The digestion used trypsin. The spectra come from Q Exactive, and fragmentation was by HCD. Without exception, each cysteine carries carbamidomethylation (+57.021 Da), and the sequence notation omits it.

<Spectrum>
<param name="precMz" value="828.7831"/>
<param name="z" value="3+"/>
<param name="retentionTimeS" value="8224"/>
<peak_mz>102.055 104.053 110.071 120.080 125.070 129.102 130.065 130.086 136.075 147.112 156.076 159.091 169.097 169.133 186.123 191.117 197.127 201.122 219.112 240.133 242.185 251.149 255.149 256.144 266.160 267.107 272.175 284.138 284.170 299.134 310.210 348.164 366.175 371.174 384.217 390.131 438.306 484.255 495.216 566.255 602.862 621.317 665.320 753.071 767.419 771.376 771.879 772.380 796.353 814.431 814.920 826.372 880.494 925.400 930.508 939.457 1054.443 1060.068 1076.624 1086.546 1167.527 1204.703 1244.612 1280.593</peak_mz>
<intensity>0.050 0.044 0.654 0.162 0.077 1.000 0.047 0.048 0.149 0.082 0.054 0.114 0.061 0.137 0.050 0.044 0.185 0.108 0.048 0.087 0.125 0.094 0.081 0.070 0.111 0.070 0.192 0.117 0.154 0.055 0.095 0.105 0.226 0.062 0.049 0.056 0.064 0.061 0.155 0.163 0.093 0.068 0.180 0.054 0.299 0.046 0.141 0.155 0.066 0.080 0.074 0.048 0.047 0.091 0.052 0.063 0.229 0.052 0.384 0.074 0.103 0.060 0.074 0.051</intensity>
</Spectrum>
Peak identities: 147.112: y1+; 284.170: y2+; 767.419: y7+; 384.217: y7++; 880.494: y8+; 1076.624: y10+; 1204.703: y11+; 602.862: y11++; 1060.068: y19++; 366.175: b3+; 495.216: b4+; 566.255: b5+; 665.320: b6+; 796.353: b7+; 925.400: b8+; 1054.443: b9+; 1167.527: b10+; 129.102: y1-H2O+; 130.086: y1-NH3+; 266.160: y2-H2O+; 348.164: b3-H2O+; 201.122: a2+; 169.097: internal PA; 169.133: internal PV-CO; 197.127: internal PV; 240.133: internal PAA; 242.185: internal IK; 251.149: internal LH; 267.107: internal HE; 310.210: internal PVI; 371.174: internal PAAM; 390.131: internal MEE; 438.306: internal IKPV; 484.255: internal PAAML; 621.317: internal PAAMLH; 102.055: Imm-E; 104.053: Imm-M; 110.071: Imm-H
First choice: DLHEAVMEEIIKPVIPAAMLHK (very strong, 99%)
Mods: none | Elemental formula: C112H186N28O31S2 | Mass error: -0.2 ppm | Matched intensity: 72% | Cleavages seen: 14 of 21 | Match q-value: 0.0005 | Neutral mass: 2483.327 Da | Residues the ladder does not order: D1-H3, P13-V14, P16-L20